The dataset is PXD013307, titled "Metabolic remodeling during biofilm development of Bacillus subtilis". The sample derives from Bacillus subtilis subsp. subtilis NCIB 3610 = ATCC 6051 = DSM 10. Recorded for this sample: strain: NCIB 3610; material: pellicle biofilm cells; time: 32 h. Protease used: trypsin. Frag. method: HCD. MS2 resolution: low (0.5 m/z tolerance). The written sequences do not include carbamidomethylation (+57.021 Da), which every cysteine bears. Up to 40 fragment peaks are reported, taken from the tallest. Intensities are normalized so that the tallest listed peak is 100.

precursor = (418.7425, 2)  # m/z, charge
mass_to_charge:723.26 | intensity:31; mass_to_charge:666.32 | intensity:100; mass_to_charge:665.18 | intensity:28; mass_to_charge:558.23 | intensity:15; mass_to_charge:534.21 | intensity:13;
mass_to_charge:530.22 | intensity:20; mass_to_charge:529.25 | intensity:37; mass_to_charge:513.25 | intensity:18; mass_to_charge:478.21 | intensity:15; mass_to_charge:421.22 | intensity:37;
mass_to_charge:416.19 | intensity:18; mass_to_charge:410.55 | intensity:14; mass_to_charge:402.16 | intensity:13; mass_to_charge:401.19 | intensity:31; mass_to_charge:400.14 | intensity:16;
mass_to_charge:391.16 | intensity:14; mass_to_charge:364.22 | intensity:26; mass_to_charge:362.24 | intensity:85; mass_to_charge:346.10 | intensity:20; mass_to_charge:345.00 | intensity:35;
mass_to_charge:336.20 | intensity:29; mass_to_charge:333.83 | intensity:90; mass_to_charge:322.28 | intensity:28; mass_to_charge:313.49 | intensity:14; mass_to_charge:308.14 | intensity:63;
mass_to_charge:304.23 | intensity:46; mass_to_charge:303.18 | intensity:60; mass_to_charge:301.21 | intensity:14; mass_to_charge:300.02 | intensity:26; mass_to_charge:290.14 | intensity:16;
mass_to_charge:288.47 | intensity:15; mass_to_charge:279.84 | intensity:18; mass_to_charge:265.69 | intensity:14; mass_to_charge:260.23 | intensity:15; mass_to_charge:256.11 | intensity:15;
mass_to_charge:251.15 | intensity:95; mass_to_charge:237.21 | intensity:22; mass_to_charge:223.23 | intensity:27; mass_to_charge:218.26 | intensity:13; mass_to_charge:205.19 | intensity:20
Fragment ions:
b(3)-H2O: 290.14
y(2): 303.18
b(3): 308.14
y(5)^2: 333.83
y(6)^2: 362.24
y(3): 416.19
b(4): 421.22
y(4): 529.25
b(5): 534.21
y(5): 666.32
y(6): 723.26
Call: LGHLLHF
Estimated confidence: 0.99
Formula: C41H61N11O8; Calculated mass: 835.4705 Da; Mass error: -0.0 ppm; Explained intensity: 45%; Backbone bonds with an ion: 5 of 6; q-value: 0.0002; Precursor neutral mass: 835.470 Da